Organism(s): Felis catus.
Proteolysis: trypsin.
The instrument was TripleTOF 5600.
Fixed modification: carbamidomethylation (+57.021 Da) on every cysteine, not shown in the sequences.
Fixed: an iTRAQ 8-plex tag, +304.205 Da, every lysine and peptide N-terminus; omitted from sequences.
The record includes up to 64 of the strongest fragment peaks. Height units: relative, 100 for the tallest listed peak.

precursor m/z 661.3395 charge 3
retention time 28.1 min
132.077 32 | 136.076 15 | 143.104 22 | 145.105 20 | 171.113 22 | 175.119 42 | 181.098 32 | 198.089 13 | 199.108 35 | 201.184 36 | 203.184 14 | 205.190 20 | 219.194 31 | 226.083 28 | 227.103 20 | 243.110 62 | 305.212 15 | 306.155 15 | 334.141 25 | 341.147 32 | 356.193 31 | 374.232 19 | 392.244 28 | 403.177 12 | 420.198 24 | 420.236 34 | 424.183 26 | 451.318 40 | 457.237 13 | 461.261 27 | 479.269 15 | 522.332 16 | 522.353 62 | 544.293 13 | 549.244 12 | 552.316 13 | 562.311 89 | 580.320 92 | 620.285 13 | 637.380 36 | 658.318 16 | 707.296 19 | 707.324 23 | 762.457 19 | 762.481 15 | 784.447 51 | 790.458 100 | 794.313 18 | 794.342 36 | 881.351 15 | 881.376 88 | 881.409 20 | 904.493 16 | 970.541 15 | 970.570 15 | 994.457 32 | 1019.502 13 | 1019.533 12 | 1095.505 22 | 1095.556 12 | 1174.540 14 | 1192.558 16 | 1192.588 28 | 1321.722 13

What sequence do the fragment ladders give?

Neutral mass 1980.997 Da (precursor m/z 661.3395, 3+).

y ions: C-terminus first, starting mass water plus a proton (19.018):
y1 175.119: +156.101 = R
y2 306.155: +131.036 = M
y3 420.198: +114.043 = N
y4 549.244: +129.046 = E
y5 620.285: +71.041 = A
y7 794.342: +174.057 = tentatively S + S
y8 881.376: +87.034 = S
y9 994.457: +113.081 = L/I
y10 1095.505: +101.048 = T
y11 1192.558: +97.053 = P
The gap from the last y ion to the whole peptide (MH+) is 789.45, which corresponds to residues not identified by this step

Series: b; read from: N-terminus; start: a proton (1.007):
b1 392.244: +391.237 = S with the terminal +304.21
b2 479.269: +87.025 = S
b3 580.320: +101.051 = T
b5 790.458: +210.138 = tentatively L/I + P, order unknown

Combined: SST[gap 210.138]PTLS[gap 174.057]AENMR. These steps give only the mass of each gap. Any L could be I.

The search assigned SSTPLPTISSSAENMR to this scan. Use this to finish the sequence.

210.138 Da is PL, whose residues add up to 210.137.
174.057 Da is SS, whose residues add up to 174.064.
Calculated mass 1981.009 Da; observed 1980.997 Da.

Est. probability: 99%
Peaks accounted for:
* 171.113 = int. TP-28
* 175.119 = y1
* 181.098 = int. TP-18
* 199.108 = int. TP
* 305.212 = intact tag
* 306.155 = y2
* 392.244 = b1
* 403.177 = y3-17
* 420.198 = y3
* 461.261 = b2-18
* 479.269 = b2
* 549.244 = y4
* 562.311 = b3-18
* 580.320 = b3
* 620.285 = y5
* 790.458 = b5
* 794.342 = y7
* 881.376 = y8
* 970.541 = b7-18
* 994.457 = y9
* 1095.505 = y10
* 1174.540 = y11-18
* 1192.558 = y11